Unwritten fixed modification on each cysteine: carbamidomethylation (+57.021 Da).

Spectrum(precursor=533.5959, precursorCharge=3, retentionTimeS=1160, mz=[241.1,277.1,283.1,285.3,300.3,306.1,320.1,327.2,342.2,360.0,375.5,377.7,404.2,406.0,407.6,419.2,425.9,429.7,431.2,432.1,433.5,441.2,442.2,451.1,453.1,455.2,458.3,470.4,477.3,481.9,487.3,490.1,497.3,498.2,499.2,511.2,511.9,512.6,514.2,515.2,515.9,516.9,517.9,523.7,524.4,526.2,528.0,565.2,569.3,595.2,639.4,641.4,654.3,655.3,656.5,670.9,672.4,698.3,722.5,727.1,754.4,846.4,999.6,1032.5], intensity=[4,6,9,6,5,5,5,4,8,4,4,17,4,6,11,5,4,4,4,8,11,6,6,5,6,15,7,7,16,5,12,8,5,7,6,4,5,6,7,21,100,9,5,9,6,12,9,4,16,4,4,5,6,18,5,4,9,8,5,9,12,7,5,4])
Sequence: RGQVQEM(ox)VEAHGNK (high, 99%)
Mods: oxidation on M7 | Chemical formula: C64H107N23O23S | Theoretical neutral mass: 1597.7631 Da | Precursor mass error: +1.7 ppm | Backbone bonds with an ion: 10 of 13 | Protein match: Elongation factor G (fusA, A0A9X5LUN3) | Neutral mass: 1597.766 Da | Order not shown by the fragments: R1-Q3, G12-N13
Matched peaks:
b3 342.2
y7++ 377.7
b4 441.2
y4 455.2
y9++ 515.9
y5 526.2
b5 569.3
b11++ 641.4
y6 655.3
y6 isotope 656.5
b6 698.3
b13++ 727.1
y7 754.4

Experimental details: Organism: Cutibacterium granulosum DSM 20700. Digested with trypsin. Spectra from Orbitrap Fusion Lumos, fragmentation method CID. MS2 resolution: low (0.5 m/z tolerance).